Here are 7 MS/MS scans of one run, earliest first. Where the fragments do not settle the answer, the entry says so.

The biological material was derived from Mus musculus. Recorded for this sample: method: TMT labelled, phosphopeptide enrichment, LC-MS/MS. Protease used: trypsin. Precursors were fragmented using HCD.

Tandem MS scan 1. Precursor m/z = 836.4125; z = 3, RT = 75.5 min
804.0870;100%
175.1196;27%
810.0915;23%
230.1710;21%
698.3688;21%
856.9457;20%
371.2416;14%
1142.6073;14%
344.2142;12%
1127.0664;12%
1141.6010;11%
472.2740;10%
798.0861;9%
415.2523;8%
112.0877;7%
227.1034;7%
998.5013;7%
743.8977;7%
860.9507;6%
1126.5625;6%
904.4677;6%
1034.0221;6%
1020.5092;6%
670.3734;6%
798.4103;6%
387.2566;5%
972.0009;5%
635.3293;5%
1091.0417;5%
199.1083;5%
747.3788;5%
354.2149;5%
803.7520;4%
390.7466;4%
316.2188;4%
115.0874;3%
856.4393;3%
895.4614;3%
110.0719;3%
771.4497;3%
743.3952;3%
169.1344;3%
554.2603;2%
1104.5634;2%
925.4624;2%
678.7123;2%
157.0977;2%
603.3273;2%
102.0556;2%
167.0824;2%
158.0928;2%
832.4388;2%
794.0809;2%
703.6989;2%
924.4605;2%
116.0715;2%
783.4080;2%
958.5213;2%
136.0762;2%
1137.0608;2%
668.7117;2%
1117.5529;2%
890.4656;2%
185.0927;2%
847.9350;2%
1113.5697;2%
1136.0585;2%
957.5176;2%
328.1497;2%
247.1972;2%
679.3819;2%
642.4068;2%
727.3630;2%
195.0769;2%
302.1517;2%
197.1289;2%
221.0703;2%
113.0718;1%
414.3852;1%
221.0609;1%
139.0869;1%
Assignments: [(175.1196, "y1 +R"), (371.2416, "y3 +PV"), (344.2142, "b1 +[TMT6plex]-N"), (415.2523, "b2 +A"), (472.2740, "b3 +G"), (698.3688, "b5 +PE"), (924.4605, "b7 +PE"), (158.0928, "y1-NH3"), (354.2149, "y3-NH3"), (603.3273, "y5-H3PO4"), (747.3788, "y7-H3PO4"), (957.5176, "y9-H3PO4"), (1141.6010, "y11-H3PO4"), (743.3952, "y14-H3PO4++"), (856.4393, "y16-H3PO4++"), (895.4614, "b16-NH3++"), (316.2188, "a1"), (387.2566, "a2"), (670.3734, "a5"), (803.7520, "parent-H3PO4+++"), (328.1497, "int PET"), (102.0556, "E immonium"), (112.0877, "R-NH3 immonium"), (136.0762, "Y immonium"), (230.1710, "intact tag"), (925.4624, "b7 isotope"), (958.5213, "y9-H3PO4 isotope"), (1142.6073, "y11-H3PO4 isotope")]
Candidates:
* [TMT6plex]-NAGPEPETSRPSPLGSYS[Phospho]PVR (95%)
* [TMT6plex]-NAGPEPETSRPSPLGS[Phospho]YSPVR (5%)
Cleavages seen: 7 of 20
Species: Mus musculus

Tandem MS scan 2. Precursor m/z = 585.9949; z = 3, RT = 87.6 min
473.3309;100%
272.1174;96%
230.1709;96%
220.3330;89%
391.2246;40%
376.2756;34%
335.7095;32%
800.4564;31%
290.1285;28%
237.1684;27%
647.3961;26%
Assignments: [(376.2756, "y1 +K[TMT6plex]"), (473.3309, "y2 +P"), (237.1684, "y2++"), (647.3961, "y4 +SS"), (230.1709, "intact tag")]
Candidates:
* [TMT6plex]-ALSGSAT[Phospho]LVSSPK[TMT6plex] (35%)
* [TMT6plex]-ALSGS[Phospho]ATLVSSPK[TMT6plex] (25%)
* [TMT6plex]-ALS[Phospho]GSATLVSSPK[TMT6plex] (20%)
* [TMT6plex]-ALSGSATLVSS[Phospho]PK[TMT6plex] (5%)
* none of these (15%)
Species: Mus musculus

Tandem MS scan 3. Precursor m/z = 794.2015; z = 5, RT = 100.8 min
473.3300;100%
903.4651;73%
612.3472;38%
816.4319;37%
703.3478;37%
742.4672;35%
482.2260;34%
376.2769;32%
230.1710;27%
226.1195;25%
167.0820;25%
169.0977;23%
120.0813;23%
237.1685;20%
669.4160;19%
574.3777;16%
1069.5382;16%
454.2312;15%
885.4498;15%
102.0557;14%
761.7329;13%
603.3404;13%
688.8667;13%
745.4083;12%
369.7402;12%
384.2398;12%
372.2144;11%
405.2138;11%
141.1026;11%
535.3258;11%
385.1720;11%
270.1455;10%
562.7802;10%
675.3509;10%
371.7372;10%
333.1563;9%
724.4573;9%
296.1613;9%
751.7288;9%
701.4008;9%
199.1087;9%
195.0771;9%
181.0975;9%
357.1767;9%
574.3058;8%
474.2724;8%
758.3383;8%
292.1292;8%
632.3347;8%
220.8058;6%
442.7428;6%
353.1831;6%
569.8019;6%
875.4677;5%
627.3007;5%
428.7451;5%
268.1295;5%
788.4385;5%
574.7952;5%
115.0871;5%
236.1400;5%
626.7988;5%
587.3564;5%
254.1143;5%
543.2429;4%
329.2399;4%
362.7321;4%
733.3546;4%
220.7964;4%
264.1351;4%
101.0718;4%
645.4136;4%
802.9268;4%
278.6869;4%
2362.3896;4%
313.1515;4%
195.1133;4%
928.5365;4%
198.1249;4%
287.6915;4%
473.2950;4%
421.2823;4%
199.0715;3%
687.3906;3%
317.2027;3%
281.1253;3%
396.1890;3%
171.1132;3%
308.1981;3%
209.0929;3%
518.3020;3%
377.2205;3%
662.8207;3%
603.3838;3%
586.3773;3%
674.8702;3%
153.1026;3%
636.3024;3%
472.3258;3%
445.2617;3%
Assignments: [(376.2769, "y1 +K[TMT6plex]"), (473.3300, "y2 +P"), (237.1685, "y2++"), (574.3777, "y3 +T"), (287.6915, "y3++"), (645.4136, "y4 +A"), (742.4672, "y5 +P"), (371.7372, "y5++"), (928.5365, "y7 +GE"), (612.3472, "y10++ +PPT"), (317.2027, "b1 +[TMT6plex]-S"), (445.2617, "b2 +Q"), (574.3058, "b3 +E"), (703.3478, "b4 +E"), (816.4319, "b5 +L"), (903.4651, "b6 +S"), (278.6869, "y3-H2O++"), (724.4573, "y5-H2O"), (362.7321, "y5-H2O++"), (603.3404, "y10-H2O++"), (885.4498, "b6-H2O"), (1069.5382, "b8-H3PO4"), (675.3509, "a4"), (788.4385, "a5"), (875.4677, "a6"), (141.1026, "int PA-CO"), (169.0977, "int PA"), (171.1132, "int TP-CO"), (181.0975, "int TP-H2O"), (195.1133, "int PP"), (198.1249, "int PQ-CO"), (199.1087, "int TP"), (226.1195, "int PQ"), (270.1455, "int PAT"), (296.1613, "int PPT"), (308.1981, "int PPL"), (313.1515, "int PQS"), (353.1831, "int PPTG"), (385.1720, "int PTGE"), (421.2823, "int PPLL"), (482.2260, "int PPTGE"), (535.3258, "int PPLLN"), (543.2429, "int PQSTE"), (101.0718, "Q immonium"), (102.0557, "E immonium"), (230.1710, "intact tag")]
Candidates:
* [TMT6plex]-SQEELSPS[Phospho]PPLLNPSTPQSTESQPPTGEPATPK[TMT6plex] (90%)
Cleavages seen: 13 of 32
Species: Mus musculus

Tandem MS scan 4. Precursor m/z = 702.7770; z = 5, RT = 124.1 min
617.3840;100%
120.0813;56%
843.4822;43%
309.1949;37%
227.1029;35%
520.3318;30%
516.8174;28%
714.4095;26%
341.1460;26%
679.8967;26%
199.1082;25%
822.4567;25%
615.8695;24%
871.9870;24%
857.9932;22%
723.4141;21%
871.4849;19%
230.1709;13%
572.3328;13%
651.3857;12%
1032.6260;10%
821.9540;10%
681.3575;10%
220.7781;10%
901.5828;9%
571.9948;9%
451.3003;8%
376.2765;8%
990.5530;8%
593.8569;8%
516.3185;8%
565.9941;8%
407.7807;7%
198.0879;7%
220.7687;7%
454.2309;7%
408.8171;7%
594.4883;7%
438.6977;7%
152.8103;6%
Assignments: [(376.2765, "y1 +K[TMT6plex]"), (520.3318, "y3 +GS"), (617.3840, "y4 +P"), (309.1949, "y4++"), (843.4822, "y6 +PE"), (990.5530, "y7 +F"), (407.7807, "b4++"), (901.5828, "b5 +S"), (451.3003, "b5++"), (1032.6260, "b6 +M"), (516.8174, "b6++"), (615.8695, "b8++ +PT"), (651.3857, "b9++ +A"), (679.8967, "b10++ +G"), (723.4141, "b11++ +S"), (714.4095, "b11-H2O++"), (821.9540, "b14-H3PO4++"), (871.4849, "b15-H3PO4++"), (199.1082, "int PT"), (227.1029, "int PE"), (341.1460, "int PEN"), (454.2309, "int PENL"), (681.3575, "int PENLNL"), (120.0813, "F immonium"), (230.1709, "intact tag"), (871.9870, "b15-H3PO4++ isotope")]
Candidates:
* [TMT6plex]-K[TMT6plex]AVGSMPTAGSAGS[Phospho]VPENLNLFPEPGSK[TMT6plex] (65%)
* [TMT6plex]-K[TMT6plex]AVGSMPTAGS[Phospho]AGSVPENLNLFPEPGSK[TMT6plex] (30%)
Species: Mus musculus

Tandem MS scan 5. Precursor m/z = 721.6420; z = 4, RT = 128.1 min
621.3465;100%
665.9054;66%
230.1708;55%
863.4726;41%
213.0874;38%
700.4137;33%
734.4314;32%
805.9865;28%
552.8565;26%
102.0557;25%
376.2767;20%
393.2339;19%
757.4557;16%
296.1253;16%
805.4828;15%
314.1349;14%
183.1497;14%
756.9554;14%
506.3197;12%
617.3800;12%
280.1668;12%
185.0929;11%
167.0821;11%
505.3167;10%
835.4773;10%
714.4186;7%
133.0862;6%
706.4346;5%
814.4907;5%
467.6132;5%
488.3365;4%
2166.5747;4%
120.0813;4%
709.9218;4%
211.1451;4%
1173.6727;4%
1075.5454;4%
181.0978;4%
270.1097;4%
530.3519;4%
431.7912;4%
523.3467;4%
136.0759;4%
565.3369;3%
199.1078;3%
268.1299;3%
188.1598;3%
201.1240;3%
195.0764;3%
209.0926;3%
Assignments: [(376.2767, "y1 +K[TMT6plex]"), (505.3167, "y2 +E"), (431.7912, "y3++ +K[TMT6plex]"), (488.3365, "y4++ +L"), (552.8565, "y5++ +E"), (617.3800, "y6++ +E"), (665.9054, "y7++ +P"), (393.2339, "b1 +[TMT6plex]-Y"), (506.3197, "b2 +I"), (621.3465, "b3 +D"), (734.4314, "b4 +L"), (863.4726, "b5 +E"), (1075.5454, "b7 +PD"), (700.4137, "y8-H3PO4++"), (756.9554, "y9-H3PO4++"), (805.4828, "y10-H3PO4++"), (706.4346, "a4"), (835.4773, "a5"), (181.0978, "int TP-H2O"), (183.1497, "int PL-CO"), (185.0929, "int PD-CO"), (199.1078, "int TP"), (211.1451, "int PL"), (213.0874, "int PD"), (296.1253, "int PDT-H2O"), (314.1349, "int PDT"), (102.0557, "E immonium"), (136.0759, "Y immonium"), (230.1708, "intact tag"), (757.4557, "y9-H3PO4++ isotope"), (805.9865, "y10-H3PO4++ isotope")]
Candidates:
* [TMT6plex]-YIDLEPDTPLS[Phospho]PEELK[TMT6plex]EK[TMT6plex] (98%)
Cleavages seen: 13 of 17
Species: Mus musculus

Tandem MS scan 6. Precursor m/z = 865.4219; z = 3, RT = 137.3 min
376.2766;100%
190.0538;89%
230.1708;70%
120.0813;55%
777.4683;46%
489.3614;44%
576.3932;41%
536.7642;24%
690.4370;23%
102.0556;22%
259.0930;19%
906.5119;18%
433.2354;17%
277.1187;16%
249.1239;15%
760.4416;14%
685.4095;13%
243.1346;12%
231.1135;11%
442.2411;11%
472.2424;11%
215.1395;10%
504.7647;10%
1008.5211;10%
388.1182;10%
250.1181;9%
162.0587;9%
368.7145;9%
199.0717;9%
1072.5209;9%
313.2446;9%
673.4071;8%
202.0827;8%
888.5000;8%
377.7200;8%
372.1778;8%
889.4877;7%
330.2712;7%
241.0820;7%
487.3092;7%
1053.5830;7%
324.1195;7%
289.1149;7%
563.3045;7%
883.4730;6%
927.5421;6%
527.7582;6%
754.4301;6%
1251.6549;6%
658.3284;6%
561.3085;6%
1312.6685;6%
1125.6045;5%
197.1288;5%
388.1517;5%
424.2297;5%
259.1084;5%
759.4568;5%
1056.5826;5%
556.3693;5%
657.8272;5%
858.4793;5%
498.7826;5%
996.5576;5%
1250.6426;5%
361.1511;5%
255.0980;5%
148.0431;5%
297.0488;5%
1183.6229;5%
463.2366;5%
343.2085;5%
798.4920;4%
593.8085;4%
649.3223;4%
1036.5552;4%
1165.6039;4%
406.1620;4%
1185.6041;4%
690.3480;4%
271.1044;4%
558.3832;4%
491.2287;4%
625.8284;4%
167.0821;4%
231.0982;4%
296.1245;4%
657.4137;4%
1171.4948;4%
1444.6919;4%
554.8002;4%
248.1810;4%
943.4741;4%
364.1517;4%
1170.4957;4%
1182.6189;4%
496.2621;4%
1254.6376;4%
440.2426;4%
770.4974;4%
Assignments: [(376.2766, "y1 +K[TMT6plex]"), (489.3614, "y2 +L"), (576.3932, "y3 +S"), (690.4370, "y4 +N"), (777.4683, "y5 +S"), (906.5119, "y6 +E"), (1053.5830, "y7 +F"), (1182.6189, "y8 +E"), (190.0538, "b1 +[Acetyl]-M[Oxidation]"), (1170.4957, "b7"), (558.3832, "y3-H2O"), (673.4071, "y4-NH3"), (759.4568, "y5-H2O"), (760.4416, "y5-NH3"), (888.5000, "y6-H2O"), (889.4877, "y6-NH3"), (1036.5552, "y7-NH3"), (1165.6039, "y8-NH3"), (255.0980, "b2-CH4SO"), (388.1182, "b3-H3PO4"), (943.4741, "b6-H3PO4"), (472.2424, "b6-H3PO4++"), (1072.5209, "b7-H3PO4"), (536.7642, "b7-H3PO4++"), (1185.6041, "b8-H3PO4"), (657.8272, "b9-H3PO4++"), (162.0587, "a1"), (202.0827, "int SN"), (215.1395, "int EI-CO"), (231.0982, "int EE-CO"), (241.0820, "int EE-H2O"), (243.1346, "int EI"), (249.1239, "int EF-CO"), (259.0930, "int EE"), (259.1084, "int EF-H2O"), (271.1044, "int SNS-H2O"), (277.1187, "int EF"), (289.1149, "int SNS"), (297.0488, "int ES[Phospho]"), (364.1517, "int FES"), (372.1778, "int EIE"), (388.1517, "int EEF-H2O"), (406.1620, "int EEF"), (487.3092, "int K[TMT6plex]E"), (556.3693, "int PTK[TMT6plex]"), (685.4095, "int PTK[TMT6plex]E"), (798.4920, "int PTK[TMT6plex]EI"), (927.5421, "int PTK[TMT6plex]EIE"), (102.0556, "E immonium"), (120.0813, "F immonium"), (230.1708, "intact tag"), (658.3284, "b9-H3PO4++ isotope"), (1171.4948, "b7 isotope"), (1183.6229, "y8 isotope")]
Candidates:
* [Acetyl]-M[Oxidation]ES[Phospho]PTK[TMT6plex]EIEEFESNSLK[TMT6plex] (95%)
Cleavages seen: 10 of 16
Species: Mus musculus

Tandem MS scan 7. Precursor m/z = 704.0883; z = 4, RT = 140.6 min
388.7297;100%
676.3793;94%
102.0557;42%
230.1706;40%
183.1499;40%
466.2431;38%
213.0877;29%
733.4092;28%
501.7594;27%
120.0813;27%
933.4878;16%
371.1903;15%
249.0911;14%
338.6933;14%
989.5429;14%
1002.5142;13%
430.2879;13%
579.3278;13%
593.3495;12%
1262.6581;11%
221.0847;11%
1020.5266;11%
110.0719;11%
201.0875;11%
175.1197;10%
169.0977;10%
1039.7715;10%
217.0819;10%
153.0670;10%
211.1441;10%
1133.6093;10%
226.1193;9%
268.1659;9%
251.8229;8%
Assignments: [(175.1197, "y1 +R"), (466.2431, "y4 +GFS"), (579.3278, "y5 +L"), (676.3793, "y6 +P"), (338.6933, "y6++"), (989.5429, "y9 +AEL"), (430.2879, "b2 +[TMT6plex]-LS"), (593.3495, "b3 +Y"), (733.4092, "b5-H3PO4"), (933.4878, "b7-H3PO4"), (1020.5266, "b8-H3PO4"), (1133.6093, "b9-H3PO4"), (1262.6581, "b10-H3PO4"), (183.1499, "int LP-CO"), (201.0875, "int AE"), (211.1441, "int LP"), (217.0819, "int ES"), (249.0911, "int TM[Oxidation]"), (268.1659, "int PLG"), (102.0557, "E immonium"), (120.0813, "F immonium"), (230.1706, "intact tag")]
Candidates:
* [TMT6plex]-LSYAS[Phospho]AESLETM[Oxidation]SEAELPLGFSR (95%)
Cleavages seen: 7 of 22
Species: Mus musculus